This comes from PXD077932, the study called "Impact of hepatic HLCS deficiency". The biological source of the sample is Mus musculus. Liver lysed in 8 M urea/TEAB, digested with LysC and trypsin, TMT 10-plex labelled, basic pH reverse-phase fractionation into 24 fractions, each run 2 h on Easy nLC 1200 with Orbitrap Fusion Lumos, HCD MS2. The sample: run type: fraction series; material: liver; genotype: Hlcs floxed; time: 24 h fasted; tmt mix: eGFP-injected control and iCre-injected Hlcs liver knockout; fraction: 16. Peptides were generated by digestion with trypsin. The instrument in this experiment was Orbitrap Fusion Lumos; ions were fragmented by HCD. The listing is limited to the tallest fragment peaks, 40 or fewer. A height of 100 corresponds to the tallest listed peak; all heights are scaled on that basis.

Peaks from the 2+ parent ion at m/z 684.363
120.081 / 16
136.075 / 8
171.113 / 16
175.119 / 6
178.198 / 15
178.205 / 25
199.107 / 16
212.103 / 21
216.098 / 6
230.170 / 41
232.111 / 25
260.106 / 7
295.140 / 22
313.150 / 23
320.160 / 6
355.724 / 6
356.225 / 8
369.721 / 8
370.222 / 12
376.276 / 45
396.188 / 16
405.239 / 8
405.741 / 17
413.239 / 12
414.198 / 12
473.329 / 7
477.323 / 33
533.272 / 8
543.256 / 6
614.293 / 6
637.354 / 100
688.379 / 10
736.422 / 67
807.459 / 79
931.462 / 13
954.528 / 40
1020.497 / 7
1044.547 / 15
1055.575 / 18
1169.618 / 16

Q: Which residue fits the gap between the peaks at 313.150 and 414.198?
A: The distance between the peaks is 101.048, which fits the residue mass of threonine (T), 101.048.

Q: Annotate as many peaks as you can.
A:
m/z 376.276: y1 +K(+229.16)
m/z 477.323: y2 +T
m/z 637.354: y3 +C(+57.02)
m/z 736.422: y4 +V
m/z 807.459: y5 +A
m/z 954.528: y6 +F
m/z 1055.575: y7 +T
m/z 1169.618: y8 +N
m/z 199.107: b2 +TP
m/z 313.150: b3 +N
m/z 414.198: b4 +T
m/z 295.140: b3-H2O
m/z 396.188: b4-H2O
m/z 543.256: b5-H2O
m/z 614.293: b6-H2O
m/z 171.113: a2
m/z 212.103: int. PN
m/z 216.098: int. NT
m/z 232.111: int. VC(+57.02)-CO
m/z 260.106: int. VC(+57.02)
m/z 320.160: int. TFA
m/z 120.081: immonium F
m/z 230.170: cleaved tag

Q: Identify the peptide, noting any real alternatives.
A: TPNTFAVC(+57.02)TK(+229.16) (secure)

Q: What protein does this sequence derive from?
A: Kinesin-like protein KIF1B (Kif1b, Q60575), residues 1764 to 1773.